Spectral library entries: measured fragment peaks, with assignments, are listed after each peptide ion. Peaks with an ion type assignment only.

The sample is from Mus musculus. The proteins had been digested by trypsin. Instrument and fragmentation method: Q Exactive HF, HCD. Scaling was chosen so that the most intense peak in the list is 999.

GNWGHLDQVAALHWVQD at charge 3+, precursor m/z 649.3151
134.045	642	y1
159.092	999	Imm-W
244.093	825	y2-H2O
245.076	557	y2-NH3
262.103	297	y2
700.348	283	b13 2+
780.347	200	b7
793.386	200	b14 2+
908.401	460	b8
1149.543	216	b11
1262.620	227	b12
Certainty: near certain

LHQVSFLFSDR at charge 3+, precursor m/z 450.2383
120.081	999	Imm-F
158.093	79	y1-NH3
175.119	430	y1
233.165	303	FL-CO internal
234.165	60	FL-CO internal 13C
251.150	195	b2
261.160	166	FL internal
266.126	57	HQ internal
273.119	49	y2-NH3
290.145	37	y2
360.152	37	y3-NH3
377.178	262	y3
379.209	145	b3
478.280	50	b4
506.239	40	y4-H2O
507.221	39	y4-NH3
524.247	539	y4
547.298	72	b5-H2O
565.313	47	b5
637.329	106	y5
694.368	72	b6-H2O
712.377	72	b6
Certainty: near certain

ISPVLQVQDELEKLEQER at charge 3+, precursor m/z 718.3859
173.128	568	a2
175.119	946	y1
201.124	587	b2
310.212	305	PVL internal
341.219	231	VLQ internal
432.219	222	y3
438.270	274	PVLQ internal
561.261	331	y4
638.383	269	b6
651.681	249	y16 3+
674.350	371	y5
708.854	277	y11 2+
758.388	473	y12 2+
802.441	255	y6
813.902	393	y13-NH3 2+
822.417	289	y13 2+
822.917	333	y13 2+ 13C
878.954	999	y14 2+
928.497	314	y15 2+
931.486	280	y7
977.020	228	y16 2+
1416.693	245	y11
Certainty: near certain